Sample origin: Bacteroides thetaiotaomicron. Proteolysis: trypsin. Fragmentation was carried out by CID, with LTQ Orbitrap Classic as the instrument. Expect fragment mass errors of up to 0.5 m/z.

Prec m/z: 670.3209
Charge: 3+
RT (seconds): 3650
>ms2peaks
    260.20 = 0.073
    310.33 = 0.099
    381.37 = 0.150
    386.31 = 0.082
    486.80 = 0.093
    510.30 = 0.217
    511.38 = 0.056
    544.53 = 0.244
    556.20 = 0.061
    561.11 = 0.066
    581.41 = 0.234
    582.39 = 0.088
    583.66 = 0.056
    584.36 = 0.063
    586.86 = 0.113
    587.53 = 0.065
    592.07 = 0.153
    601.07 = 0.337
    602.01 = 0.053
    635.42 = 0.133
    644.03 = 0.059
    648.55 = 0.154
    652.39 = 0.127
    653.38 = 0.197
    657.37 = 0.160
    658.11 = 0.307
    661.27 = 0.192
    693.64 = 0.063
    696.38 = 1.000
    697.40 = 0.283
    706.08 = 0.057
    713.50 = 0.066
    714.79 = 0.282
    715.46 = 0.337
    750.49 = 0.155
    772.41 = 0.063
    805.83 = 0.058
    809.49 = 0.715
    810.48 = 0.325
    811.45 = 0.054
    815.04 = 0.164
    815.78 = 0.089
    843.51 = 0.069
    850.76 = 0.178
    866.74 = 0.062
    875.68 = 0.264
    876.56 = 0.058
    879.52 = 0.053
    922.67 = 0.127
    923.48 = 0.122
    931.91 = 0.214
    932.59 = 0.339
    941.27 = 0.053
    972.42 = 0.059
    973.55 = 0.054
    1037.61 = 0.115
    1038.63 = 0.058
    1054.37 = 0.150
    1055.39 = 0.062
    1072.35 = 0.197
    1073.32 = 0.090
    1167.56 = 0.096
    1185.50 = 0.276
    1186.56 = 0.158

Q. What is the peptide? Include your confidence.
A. MKPADASAAEDLLDAEAYK (confidence 99%)

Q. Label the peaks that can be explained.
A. 310.33 = y2; 381.37 = y3; 510.30 = y4; 581.41 = y5; 696.38 = y6; 809.49 = y7; 922.67 = y8; 1037.61 = y9; 875.68 = y17++; 260.20 = b2; 772.41 = b8; 843.51 = b9; 972.42 = b10; 486.80 = b10++; 544.53 = b11++; 601.07 = b12++; 657.37 = b13++; 714.79 = b14++; 750.49 = b15++; 815.04 = b16++; 850.76 = b17++; 931.91 = b18++; 592.07 = b12-H2O++; 648.55 = b13-H2O++; 706.08 = b14-H2O++; 511.38 = y4 M+1; 582.39 = y5 M+1; 697.40 = y6 M+1; 810.48 = y7 M+1; 1038.63 = y9 M+1

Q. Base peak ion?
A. m/z 696.38 is assigned as y6, that is, the last 6 residues (DAEAYK), charge 1+.

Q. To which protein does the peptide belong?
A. Glycine cleavage system H protein (gcvH, Q8A4S8), residues 103 to 121.

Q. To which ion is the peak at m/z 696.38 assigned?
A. Peak at m/z 696.38, assigned y6: the last 6 residues (DAEAYK), charge 1+.

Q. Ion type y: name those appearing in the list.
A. y2, y3, y4, y5, y6, y7, y8, y9 and y17.